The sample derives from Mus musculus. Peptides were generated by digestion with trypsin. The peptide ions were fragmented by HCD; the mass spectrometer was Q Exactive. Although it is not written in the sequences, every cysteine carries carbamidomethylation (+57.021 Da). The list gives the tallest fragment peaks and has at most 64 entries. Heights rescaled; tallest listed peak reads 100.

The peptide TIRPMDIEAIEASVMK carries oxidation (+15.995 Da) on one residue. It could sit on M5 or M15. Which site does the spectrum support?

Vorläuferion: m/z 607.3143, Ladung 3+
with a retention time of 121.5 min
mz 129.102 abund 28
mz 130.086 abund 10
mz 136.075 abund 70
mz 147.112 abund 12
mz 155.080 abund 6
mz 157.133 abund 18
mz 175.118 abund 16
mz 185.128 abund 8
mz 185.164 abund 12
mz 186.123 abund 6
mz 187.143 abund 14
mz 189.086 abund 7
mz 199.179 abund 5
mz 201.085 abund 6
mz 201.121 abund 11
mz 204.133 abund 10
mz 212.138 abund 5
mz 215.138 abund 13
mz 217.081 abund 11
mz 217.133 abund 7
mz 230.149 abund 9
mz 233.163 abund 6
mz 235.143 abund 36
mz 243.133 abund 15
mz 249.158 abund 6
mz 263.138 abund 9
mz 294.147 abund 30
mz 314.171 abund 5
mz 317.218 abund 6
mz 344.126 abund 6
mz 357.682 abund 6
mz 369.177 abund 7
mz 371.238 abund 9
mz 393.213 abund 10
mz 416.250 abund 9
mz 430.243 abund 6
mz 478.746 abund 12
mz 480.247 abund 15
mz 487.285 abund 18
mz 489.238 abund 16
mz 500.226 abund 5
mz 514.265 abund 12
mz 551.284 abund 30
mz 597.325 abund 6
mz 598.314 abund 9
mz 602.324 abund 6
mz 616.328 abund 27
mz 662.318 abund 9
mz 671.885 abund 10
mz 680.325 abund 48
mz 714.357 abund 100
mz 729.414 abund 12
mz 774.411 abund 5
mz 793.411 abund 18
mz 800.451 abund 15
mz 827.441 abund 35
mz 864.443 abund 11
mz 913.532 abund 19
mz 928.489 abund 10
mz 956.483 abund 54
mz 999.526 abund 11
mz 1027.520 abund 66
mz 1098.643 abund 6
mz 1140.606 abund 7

site: M15 | peptide: TIRPMDIEAIEASVM(ox)K. Modification at M15 explains b6 at 714.357, b8 at 956.483 and b9 at 1027.520; modification at M5 does not.

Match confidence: 99%
Explained peaks:
147.112 y1
294.147 y2
393.213 y3
480.247 y4
551.284 y5
680.325 y6
793.411 y7
864.443 y8
215.138 b2
371.238 b3
186.123 b3++
714.357 b6
357.682 b6++
827.441 b7
956.483 b8
478.746 b8++
1027.520 b9
514.265 b9++
1140.606 b10
129.102 y1-H2O
130.086 y1-NH3
230.149 y2-CH4SO
416.250 y4-CH4SO
487.285 y5-CH4SO
616.328 y6-CH4SO
662.318 y6-H2O
729.414 y7-CH4SO
800.451 y8-CH4SO
187.143 a2
928.489 a8
999.526 a9
157.133 AI-CO internal
185.128 AI internal
201.085 EA internal
243.133 IE internal
314.171 IEA internal
344.126 PMD internal
500.226 RPMD internal